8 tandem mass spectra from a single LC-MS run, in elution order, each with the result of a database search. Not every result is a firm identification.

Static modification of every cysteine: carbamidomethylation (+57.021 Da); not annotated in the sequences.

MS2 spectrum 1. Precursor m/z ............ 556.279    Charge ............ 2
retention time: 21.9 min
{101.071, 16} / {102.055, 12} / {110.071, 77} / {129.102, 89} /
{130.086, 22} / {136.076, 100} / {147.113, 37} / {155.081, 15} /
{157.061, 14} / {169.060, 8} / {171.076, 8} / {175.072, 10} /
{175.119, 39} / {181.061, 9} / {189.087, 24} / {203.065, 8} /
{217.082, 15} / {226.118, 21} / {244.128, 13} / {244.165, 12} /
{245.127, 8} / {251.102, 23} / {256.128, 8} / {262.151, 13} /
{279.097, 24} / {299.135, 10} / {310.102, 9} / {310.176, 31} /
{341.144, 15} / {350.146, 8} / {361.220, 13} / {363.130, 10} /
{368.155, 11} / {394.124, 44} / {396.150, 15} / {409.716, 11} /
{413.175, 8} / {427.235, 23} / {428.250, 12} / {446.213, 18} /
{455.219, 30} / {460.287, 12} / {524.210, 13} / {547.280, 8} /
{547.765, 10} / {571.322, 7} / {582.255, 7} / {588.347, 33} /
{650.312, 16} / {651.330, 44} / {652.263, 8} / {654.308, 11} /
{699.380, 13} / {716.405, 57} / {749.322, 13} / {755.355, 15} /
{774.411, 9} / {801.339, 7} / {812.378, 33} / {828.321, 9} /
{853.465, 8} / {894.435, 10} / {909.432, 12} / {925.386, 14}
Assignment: [+27.9949]-ETHQQVVSR
Certainty: 75%
Also possible: ET[+27.9949]HQQVVSR [5%]; something unlisted [20%]
Positional isomers that this scan does not fully resolve.
Observed mass: 1110.543 Da
Ion assignments for the first candidate: {"101.07": "imm. Q", "102.06": "imm. E", "110.07": "imm. H", "175.12": "y1", "245.13": "y2-NH3", "262.15": "y2", "361.22": "y3", "368.16": "a3", "396.15": "b3", "427.24": "y7^2", "460.29": "y4", "524.21": "b4", "547.77": "precursor-NH3^2", "571.32": "y5-NH3", "588.35": "y5", "652.26": "b5", "699.38": "y6-NH3", "716.41": "y6", "853.47": "y7"}

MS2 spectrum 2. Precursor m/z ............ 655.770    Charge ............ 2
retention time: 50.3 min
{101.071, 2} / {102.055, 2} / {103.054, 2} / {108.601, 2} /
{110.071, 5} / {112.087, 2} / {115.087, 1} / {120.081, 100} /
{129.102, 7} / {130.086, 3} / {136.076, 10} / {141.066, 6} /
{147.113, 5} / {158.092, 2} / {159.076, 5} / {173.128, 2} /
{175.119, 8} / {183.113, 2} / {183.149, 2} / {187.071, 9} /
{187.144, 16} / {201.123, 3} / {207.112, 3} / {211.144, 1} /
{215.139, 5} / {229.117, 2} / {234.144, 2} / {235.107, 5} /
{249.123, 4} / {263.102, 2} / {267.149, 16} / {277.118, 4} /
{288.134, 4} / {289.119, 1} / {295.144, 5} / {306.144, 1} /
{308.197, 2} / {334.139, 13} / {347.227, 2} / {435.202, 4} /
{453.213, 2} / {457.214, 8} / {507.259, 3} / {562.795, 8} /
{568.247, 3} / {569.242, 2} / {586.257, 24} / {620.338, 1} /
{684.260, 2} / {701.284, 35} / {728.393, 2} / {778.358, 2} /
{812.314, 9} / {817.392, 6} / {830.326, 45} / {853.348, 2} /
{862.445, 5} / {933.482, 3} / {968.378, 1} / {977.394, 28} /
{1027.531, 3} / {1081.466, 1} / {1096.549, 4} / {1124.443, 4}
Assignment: ADFFEDEN[-17.0265]GQR
Certainty: 55%
Also possible: ADFFEDENGQ[-17.0265]R [15%]; something unlisted [30%]
Positional isomers that this scan does not fully resolve.
Observed mass: 1309.525 Da
Ion assignments for the first candidate: {"101.07": "imm. Q", "102.06": "imm. E", "112.09": "imm. R-NH3", "120.08": "imm. F", "158.09": "y1-NH3", "159.08": "a2", "175.12": "y1", "187.07": "b2", "235.11": "int. DF-CO", "249.12": "int. FE-CO", "263.10": "int. DF", "267.15": "int. FF-CO", "277.12": "int. FE", "295.14": "int. FF", "306.14": "a3", "334.14": "b3", "457.21": "y4", "568.25": "y5-H2O", "586.26": "y5", "684.26": "y6-NH3", "701.28": "y6", "812.31": "y7-H2O", "830.33": "y7", "977.39": "y8"}

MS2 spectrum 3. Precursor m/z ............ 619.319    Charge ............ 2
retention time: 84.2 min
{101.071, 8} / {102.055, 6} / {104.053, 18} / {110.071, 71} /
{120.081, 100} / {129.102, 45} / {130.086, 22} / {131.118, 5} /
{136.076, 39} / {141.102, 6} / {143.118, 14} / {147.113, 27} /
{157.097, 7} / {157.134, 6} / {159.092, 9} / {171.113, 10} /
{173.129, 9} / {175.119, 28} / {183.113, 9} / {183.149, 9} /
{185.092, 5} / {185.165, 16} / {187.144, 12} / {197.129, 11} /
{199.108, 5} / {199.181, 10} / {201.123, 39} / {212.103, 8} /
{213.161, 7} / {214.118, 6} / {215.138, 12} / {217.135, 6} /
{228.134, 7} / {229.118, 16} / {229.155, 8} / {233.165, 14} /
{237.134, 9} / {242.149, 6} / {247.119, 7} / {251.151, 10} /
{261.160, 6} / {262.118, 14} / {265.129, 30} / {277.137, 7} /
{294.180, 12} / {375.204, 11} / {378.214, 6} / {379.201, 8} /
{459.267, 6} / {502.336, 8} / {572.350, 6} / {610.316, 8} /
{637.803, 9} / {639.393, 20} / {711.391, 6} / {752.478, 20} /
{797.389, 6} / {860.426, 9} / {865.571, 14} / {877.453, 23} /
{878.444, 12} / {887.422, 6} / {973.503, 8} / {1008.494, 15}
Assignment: [+27.9949]-VHLNTFGFFK
Certainty: 85%
Also possible: something unlisted [15%]
Observed mass: 1236.623 Da | Order not fixed by the main ion series: V1-H2, N4-G7
Ion assignments: {"110.07": "imm. H", "120.08": "imm. F", "129.10": "y1-H2O", "130.09": "y1-NH3", "147.11": "y1", "237.13": "a2", "247.12": "b2-H2O", "265.13": "b2", "294.18": "y2", "378.21": "b3", "610.32": "precursor-H2O^2", "797.39": "b7", "860.43": "y7", "973.50": "y8"}

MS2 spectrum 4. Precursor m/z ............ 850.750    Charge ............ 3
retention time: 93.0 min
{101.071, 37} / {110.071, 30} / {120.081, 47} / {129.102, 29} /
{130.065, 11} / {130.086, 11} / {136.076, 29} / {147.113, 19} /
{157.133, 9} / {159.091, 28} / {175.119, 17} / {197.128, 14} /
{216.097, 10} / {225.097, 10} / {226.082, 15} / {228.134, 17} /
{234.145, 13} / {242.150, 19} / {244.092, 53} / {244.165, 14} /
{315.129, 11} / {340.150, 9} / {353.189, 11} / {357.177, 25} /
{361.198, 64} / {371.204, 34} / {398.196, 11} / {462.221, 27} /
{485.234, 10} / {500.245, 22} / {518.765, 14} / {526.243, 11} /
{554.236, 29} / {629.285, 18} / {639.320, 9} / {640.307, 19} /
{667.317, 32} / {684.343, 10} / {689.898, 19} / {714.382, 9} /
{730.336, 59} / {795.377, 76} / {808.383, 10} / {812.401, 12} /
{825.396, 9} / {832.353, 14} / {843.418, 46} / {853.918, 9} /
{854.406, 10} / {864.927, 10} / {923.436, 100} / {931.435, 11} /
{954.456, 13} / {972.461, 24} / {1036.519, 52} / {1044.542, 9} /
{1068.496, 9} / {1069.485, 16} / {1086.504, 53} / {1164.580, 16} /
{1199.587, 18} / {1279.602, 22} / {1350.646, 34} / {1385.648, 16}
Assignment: EFASHLQQLQ[-17.0265]DALNELTEEHSK
Certainty: 35%
Also possible: something unlisted [65%]
Observed mass: 2549.228 Da
Ion assignments: {"101.07": "imm. Q", "110.07": "imm. H", "120.08": "imm. F", "129.10": "y1-H2O", "130.09": "y1-NH3", "147.11": "y1", "216.10": "int. NE-CO", "225.10": "int. SH", "226.08": "int. NE-H2O", "228.13": "int. LN", "234.15": "y2", "242.15": "int. LQ", "244.09": "int. NE", "340.15": "int. LQ[-17.0265]D", "353.19": "y3-H2O", "357.18": "int. LNE", "371.20": "y3", "398.20": "b7-H2O^2", "462.22": "b8-H2O^2", "500.25": "y4", "518.77": "b9-H2O^2", "554.24": "b5-H2O", "629.29": "y5", "667.32": "b6-H2O", "730.34": "y6", "795.38": "b7-H2O", "843.42": "y7", "854.41": "b15^2", "923.44": "b8-H2O", "954.46": "y8-H2O", "972.46": "y8", "1036.52": "b9-H2O", "1068.50": "y9-H2O", "1069.49": "y9-NH3", "1086.50": "y9", "1199.59": "y10", "1385.65": "y12"}

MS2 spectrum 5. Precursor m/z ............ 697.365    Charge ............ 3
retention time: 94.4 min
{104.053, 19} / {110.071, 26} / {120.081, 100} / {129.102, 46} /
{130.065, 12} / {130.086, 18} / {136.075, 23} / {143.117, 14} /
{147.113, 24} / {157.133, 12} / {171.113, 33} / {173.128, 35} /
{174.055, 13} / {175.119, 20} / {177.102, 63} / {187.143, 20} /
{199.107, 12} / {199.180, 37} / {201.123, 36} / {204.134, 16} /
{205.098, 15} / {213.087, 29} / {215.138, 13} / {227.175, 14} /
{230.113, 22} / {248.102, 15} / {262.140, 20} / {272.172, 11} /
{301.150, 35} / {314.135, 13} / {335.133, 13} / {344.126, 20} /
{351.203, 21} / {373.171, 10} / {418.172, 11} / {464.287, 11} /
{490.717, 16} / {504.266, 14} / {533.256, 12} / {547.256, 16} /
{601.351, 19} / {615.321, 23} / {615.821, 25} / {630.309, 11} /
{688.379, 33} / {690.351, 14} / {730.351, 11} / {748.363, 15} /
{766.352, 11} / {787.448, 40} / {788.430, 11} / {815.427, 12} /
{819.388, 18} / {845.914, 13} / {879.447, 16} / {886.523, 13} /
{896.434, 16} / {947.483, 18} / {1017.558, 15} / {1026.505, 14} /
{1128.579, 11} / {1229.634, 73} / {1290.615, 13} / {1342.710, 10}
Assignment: ISGW[+3.9949]TQALPDMVVSHLFGK
Certainty: 75%
Also possible: something unlisted [25%]
Observed mass: 2089.073 Da
Ion assignments: {"104.05": "imm. M", "110.07": "imm. H", "120.08": "imm. F", "129.10": "y1-H2O", "130.09": "y1-NH3", "147.11": "y1", "173.13": "a2", "177.10": "int. FG-CO", "201.12": "b2", "204.13": "y2", "205.10": "int. FG", "213.09": "int. PD", "230.11": "int. TQ", "248.10": "int. GW[+3.9949]", "301.15": "int. TQA", "335.13": "int. SGW[+3.9949]", "344.13": "int. PDM", "351.20": "y3", "464.29": "y4", "601.35": "y5", "615.32": "y11^2", "615.82": "y11^2 13C", "688.38": "y6", "730.35": "b7-H2O", "748.36": "b7", "787.45": "y7", "886.52": "y8", "1017.56": "y9", "1229.63": "y11", "1342.71": "y12"}

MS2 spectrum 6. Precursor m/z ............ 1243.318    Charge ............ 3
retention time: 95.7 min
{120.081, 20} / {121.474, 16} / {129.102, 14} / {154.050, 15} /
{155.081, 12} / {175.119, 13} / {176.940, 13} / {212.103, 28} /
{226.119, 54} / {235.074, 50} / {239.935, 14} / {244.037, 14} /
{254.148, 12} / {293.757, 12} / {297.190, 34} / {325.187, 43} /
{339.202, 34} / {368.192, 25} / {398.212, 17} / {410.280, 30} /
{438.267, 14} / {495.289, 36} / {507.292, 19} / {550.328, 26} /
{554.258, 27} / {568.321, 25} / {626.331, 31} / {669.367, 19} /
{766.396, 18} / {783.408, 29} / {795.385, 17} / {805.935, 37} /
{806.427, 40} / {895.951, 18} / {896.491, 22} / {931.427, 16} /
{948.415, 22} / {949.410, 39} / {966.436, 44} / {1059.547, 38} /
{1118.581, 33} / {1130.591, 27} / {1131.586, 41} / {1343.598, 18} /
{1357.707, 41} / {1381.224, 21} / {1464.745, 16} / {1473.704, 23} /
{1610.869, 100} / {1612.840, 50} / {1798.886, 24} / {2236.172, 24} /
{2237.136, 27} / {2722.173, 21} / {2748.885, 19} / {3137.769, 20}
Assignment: SM[+15.9949]LSNFAQAPQLSVPGGLLGMPGVNIAYLNTGIGGHK selected as M+2
Certainty: 65%
Also possible: SM[+15.9949]LSNFAQAPQ[+0.9840]LSVPGGLLGMPGVNIAYLNTGIGGHK selected as M+1 [25%]
The 1 Da shift has two readings: isotope or deamidation.
Observed mass: 3726.932 Da (M+2 peak)
Ion assignments for the first candidate: {"120.08": "imm. F", "129.10": "y1-H2O", "155.08": "int. PG", "212.10": "int. PGG", "226.12": "int. PQ", "235.07": "b2", "254.15": "int. VPG", "325.19": "int. PGGL", "339.20": "int. PQL", "368.19": "int. AQAP", "398.21": "y4", "438.27": "int. PGGLL", "495.29": "int. PGGLLG", "568.32": "y6", "669.37": "y7", "766.40": "y8-NH3", "783.41": "y8", "805.94": "y16^2", "896.49": "y9", "948.42": "b9-H2O", "949.41": "b9-NH3", "966.44": "b9", "1059.55": "y10", "1118.58": "y23^2", "1130.59": "y11", "1131.59": "y11 13C", "1357.71": "y13", "1473.70": "b14-NH3", "1610.87": "y16", "2236.17": "y23"}

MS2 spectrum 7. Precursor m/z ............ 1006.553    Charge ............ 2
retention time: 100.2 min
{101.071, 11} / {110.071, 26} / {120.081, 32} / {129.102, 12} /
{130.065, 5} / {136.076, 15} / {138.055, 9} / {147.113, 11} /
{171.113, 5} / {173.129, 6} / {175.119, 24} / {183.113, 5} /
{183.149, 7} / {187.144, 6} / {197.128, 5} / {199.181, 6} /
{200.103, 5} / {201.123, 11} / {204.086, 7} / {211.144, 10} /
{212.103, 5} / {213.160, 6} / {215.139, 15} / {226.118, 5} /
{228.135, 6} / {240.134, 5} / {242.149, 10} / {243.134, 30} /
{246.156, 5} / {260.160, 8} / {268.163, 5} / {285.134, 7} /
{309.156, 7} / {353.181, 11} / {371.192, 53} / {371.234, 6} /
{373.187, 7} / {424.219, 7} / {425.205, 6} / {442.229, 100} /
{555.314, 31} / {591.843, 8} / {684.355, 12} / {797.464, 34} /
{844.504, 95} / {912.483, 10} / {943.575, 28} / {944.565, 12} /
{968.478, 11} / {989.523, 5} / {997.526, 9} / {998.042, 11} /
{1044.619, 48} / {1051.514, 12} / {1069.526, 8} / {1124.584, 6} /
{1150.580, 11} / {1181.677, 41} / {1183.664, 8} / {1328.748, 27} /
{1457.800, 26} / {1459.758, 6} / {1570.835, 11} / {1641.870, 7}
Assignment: [+27.9949]-TLQALEFHTVPFQLLAR
Certainty: 75%
Also possible: something unlisted [25%]
Observed mass: 2011.091 Da
Ion assignments: {"101.07": "imm. Q", "110.07": "imm. H", "120.08": "imm. F", "173.13": "int. TV-CO", "175.12": "y1", "183.11": "int. TV-H2O", "197.13": "int. VP", "200.10": "int. QA", "201.12": "int. TV", "215.14": "a2", "242.15": "int. LQ", "243.13": "b2", "246.16": "y2", "285.13": "int. FH", "353.18": "b3-H2O", "371.19": "b3", "373.19": "int. PFQ", "424.22": "b4-H2O", "425.21": "b4-NH3", "442.23": "b4", "555.31": "b5", "684.36": "b6", "844.50": "y7", "943.58": "y8", "968.48": "b8", "998.04": "precursor-NH3^2", "1044.62": "y9", "1051.51": "b9-H2O", "1069.53": "b9", "1150.58": "b10-H2O", "1181.68": "y10", "1328.75": "y11", "1457.80": "y12"}

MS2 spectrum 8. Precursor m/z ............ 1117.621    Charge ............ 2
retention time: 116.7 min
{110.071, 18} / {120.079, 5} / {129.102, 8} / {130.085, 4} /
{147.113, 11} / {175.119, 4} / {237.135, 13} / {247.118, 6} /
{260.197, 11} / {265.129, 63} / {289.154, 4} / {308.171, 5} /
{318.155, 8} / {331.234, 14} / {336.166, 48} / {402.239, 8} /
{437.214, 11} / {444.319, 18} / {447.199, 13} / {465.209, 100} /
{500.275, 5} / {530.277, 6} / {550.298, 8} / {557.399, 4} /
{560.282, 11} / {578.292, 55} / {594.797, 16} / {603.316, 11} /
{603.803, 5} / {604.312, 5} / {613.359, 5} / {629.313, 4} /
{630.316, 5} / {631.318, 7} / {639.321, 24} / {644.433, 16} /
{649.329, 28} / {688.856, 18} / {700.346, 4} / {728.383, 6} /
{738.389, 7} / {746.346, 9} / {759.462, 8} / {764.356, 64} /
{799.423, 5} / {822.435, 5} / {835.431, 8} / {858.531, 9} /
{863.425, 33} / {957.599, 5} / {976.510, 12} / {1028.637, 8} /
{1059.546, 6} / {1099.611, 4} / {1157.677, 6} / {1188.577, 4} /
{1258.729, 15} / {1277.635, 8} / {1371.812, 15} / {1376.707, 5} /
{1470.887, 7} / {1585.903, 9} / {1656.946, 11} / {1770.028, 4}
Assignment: [+27.9949]-VHAELADVLTEAVVDSILAIK
Certainty: 85%
Also possible: something unlisted [15%]
Observed mass: 2233.227 Da | Order not fixed by the main ion series: V1-H2
Ion assignments: {"110.07": "imm. H", "129.10": "y1-H2O", "130.09": "y1-NH3", "147.11": "y1", "237.14": "a2", "247.12": "b2-H2O", "260.20": "y2", "265.13": "b2", "308.17": "a3", "318.16": "b3-H2O", "331.23": "y3", "336.17": "b3", "437.21": "a4", "444.32": "y4", "447.20": "b4-H2O", "465.21": "b4", "530.28": "b10-H2O^2", "550.30": "a5", "557.40": "y5", "560.28": "b5-H2O", "578.29": "b5", "594.80": "b11-H2O^2", "603.80": "b11^2", "630.32": "b12-H2O^2", "631.32": "b6-H2O", "639.32": "b12^2", "644.43": "y6", "649.33": "b6", "688.86": "b13^2", "738.39": "b14^2", "746.35": "b7-H2O", "759.46": "y7", "764.36": "b7", "835.43": "a8", "858.53": "y8", "863.43": "b8", "957.60": "y9", "976.51": "b9", "1028.64": "y10", "1059.55": "b10-H2O", "1157.68": "y11", "1258.73": "y12", "1277.64": "b12", "1371.81": "y13", "1376.71": "b13", "1470.89": "y14", "1585.90": "y15", "1656.95": "y16", "1770.03": "y17"}

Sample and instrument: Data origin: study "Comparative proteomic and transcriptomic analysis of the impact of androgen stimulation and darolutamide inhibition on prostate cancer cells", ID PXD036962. Sample organism: Homo sapiens. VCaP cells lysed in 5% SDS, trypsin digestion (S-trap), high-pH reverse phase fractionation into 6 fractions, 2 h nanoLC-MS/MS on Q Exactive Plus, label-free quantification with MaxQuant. Recorded for this sample: strain: VCaP; material: prostate cancer cell line. The digesting enzyme was trypsin. MS instrument: Q Exactive Plus | fragmentation: HCD.